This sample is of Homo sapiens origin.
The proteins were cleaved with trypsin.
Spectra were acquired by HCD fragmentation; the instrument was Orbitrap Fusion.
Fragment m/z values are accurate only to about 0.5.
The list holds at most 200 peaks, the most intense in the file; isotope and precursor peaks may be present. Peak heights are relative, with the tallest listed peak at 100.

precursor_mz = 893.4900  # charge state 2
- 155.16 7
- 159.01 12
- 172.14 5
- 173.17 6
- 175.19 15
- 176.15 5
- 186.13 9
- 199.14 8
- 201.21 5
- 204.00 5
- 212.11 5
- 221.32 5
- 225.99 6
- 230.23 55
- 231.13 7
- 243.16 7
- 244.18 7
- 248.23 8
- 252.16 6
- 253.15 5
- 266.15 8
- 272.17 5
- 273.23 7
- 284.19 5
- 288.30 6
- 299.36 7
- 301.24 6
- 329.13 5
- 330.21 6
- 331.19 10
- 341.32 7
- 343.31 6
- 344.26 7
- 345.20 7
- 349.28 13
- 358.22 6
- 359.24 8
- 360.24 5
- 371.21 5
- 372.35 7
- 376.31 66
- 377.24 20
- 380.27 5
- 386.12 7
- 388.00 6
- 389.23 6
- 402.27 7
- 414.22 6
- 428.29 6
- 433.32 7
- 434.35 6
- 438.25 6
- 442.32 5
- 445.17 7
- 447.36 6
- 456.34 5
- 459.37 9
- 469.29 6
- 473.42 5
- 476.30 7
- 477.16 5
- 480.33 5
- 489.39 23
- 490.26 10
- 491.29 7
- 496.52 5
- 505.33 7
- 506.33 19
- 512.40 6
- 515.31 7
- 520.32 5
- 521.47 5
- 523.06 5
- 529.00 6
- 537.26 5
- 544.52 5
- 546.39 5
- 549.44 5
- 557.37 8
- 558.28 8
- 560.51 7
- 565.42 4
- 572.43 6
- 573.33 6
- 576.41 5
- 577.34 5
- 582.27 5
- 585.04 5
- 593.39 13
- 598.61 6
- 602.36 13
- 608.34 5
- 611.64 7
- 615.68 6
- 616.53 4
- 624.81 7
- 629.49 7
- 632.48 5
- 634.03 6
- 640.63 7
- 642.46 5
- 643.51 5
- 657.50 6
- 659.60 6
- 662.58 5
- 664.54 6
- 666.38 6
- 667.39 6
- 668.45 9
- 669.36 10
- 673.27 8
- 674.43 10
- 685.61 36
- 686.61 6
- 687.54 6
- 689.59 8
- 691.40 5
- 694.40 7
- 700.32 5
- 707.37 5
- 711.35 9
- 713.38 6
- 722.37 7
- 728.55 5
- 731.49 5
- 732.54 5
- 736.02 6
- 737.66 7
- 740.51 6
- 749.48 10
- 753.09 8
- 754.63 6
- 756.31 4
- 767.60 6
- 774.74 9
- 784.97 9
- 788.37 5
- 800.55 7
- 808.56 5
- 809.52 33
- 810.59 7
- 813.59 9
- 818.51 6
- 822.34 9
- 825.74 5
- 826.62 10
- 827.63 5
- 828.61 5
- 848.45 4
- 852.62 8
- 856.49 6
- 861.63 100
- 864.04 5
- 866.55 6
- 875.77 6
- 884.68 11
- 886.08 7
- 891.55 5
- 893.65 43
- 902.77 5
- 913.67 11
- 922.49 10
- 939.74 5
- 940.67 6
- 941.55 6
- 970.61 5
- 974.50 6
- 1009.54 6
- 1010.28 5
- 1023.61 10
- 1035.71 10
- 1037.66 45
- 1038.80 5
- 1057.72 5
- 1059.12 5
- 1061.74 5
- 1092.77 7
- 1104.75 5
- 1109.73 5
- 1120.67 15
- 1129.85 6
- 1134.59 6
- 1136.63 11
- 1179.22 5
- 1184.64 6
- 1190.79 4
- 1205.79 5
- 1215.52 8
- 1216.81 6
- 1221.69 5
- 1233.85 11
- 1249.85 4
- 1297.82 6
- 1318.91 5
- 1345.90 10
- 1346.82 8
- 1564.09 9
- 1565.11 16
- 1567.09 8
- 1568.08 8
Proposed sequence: (tmt)-FESTDLDM(ox)LIK(tmt)
Estimated probability: 0.99
Close rivals: none in contention
Mods: a TMT 6/10/11-plex tag on the N-terminus, oxidation on M8 and a TMT 6/10/11-plex tag on K11; Chemical formula: C74[13C]8H134N14[15N]2O25S; Mass error: +1.0 ppm; Intensity explained: 20%; Bonds covered: 10 of 10; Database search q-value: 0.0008; Source protein: Nucleobindin-2 (NUCB2, P80303); Organism: Homo sapiens; Neutral mass: 1784.965 Da; Order not fixed by the main ion series: none
Explained peaks: y1 at 376.31, y2 at 489.39, y3 at 602.36, y4 at 749.48, b1 at 377.24, b2 at 506.33, b3 at 593.39, b4 at 694.40, b5 at 809.52, b6 at 922.49, b7 at 1037.66, b8 at 1184.64, y1-NH3 at 359.24, y4-H2O at 731.49, a1 at 349.28, a3 at 565.42, a4 at 666.38, precursor-H2O(2+) at 884.68, y2 13C at 490.26, b5 13C at 810.59, b7 13C at 1038.80